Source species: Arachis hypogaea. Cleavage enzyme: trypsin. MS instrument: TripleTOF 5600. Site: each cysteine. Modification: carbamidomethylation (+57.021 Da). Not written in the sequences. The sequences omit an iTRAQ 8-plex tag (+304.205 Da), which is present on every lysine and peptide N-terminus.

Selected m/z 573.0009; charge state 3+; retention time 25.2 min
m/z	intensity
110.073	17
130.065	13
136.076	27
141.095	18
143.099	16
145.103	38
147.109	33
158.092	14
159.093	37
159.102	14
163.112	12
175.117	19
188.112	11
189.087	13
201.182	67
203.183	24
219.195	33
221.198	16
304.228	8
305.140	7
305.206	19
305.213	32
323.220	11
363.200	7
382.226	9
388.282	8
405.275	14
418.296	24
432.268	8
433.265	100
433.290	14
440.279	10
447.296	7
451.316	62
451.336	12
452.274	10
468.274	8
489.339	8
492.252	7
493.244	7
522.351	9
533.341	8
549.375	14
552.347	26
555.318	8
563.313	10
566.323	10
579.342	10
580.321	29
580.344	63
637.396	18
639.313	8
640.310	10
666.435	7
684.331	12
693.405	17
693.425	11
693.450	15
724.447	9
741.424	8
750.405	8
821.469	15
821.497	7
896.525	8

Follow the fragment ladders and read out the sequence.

The precursor m/z of 573.0009 at charge 3+ translates to a neutral mass of 1715.981 Da.

y series, C-terminal end first, starting from the mass of water plus a proton (19.018):
y1 451.316: +432.298 = K(+304.21)
y2 637.396: +186.080 = W
y(n) 896.525: +259.129 = an unread stretch
Delta mass, final y ion to intact peptide (MH+): 820.46 = an unread stretch

b fragments, read from the N-terminus, starting with one proton (1.007):
b1 433.265: +432.258 = Q with the terminal +304.21
b2 580.344: +147.079 = F
b3 693.425: +113.081 = L/I
b4 821.469: +128.044 = Q

These singly charged ions give only part of the sequence: QFLQ<gap 259.129>WK. L is written for L/I.

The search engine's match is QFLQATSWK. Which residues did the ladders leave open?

259.129: ATS, 259.117 by calculation
Total: 1715.982 Da calculated, 1715.981 Da from the precursor.

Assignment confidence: very high
What each peak is: 451.32 -> y1; 637.40 -> y2; 896.53 -> y5; 433.27 -> b1; 580.34 -> b2; 693.43 -> b3; 821.47 -> b4; 563.31 -> b2-NH3; 405.28 -> a1; 552.35 -> a2; 159.09 -> imm W; 305.21 -> cleaved tag